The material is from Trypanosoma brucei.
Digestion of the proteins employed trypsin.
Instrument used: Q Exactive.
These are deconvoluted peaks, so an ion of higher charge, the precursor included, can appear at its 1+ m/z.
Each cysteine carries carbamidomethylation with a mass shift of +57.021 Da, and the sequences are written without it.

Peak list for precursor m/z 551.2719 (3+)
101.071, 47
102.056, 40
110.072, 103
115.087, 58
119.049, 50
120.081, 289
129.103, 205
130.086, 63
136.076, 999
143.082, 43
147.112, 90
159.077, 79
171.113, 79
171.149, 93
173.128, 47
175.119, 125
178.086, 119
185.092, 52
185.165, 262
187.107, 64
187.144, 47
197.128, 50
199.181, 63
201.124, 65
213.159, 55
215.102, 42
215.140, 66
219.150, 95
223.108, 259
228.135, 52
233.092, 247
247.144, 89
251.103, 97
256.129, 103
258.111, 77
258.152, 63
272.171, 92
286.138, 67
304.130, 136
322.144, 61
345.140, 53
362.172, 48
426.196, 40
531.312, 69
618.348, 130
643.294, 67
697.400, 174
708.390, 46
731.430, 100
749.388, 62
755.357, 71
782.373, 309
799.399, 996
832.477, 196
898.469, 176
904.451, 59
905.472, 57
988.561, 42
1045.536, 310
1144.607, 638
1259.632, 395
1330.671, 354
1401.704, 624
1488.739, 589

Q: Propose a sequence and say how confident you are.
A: YSAADVFVPCGGRPR
Confidence: 99%
Alternatives: none found

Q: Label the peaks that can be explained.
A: 115.087: AA-CO internal, 120.081: imm F, 136.076: imm Y, 143.082: AA internal, 159.077: SA internal, 175.119: y1, 187.107: DV-CO internal, 197.128: VP internal, 215.102: DV internal, 219.150: VF-CO internal, 223.108: a2, 233.092: b2-H2O, 247.144: VF internal, 251.103: b2, 258.111: AAD internal, 272.171: y2, 286.138: ADV internal, 304.130: b3-H2O, 345.140: SAAD internal, 362.172: DVF internal, 782.373: y7-NH3, 799.399: y7, 898.469: y8, 1045.536: y9, 1144.607: y10, 1259.632: y11, 1330.671: y12, 1401.704: y13, 1488.739: y14

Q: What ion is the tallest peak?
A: The annotation at m/z 136.076 is imm Y, which stands for the immonium ion of tyrosine.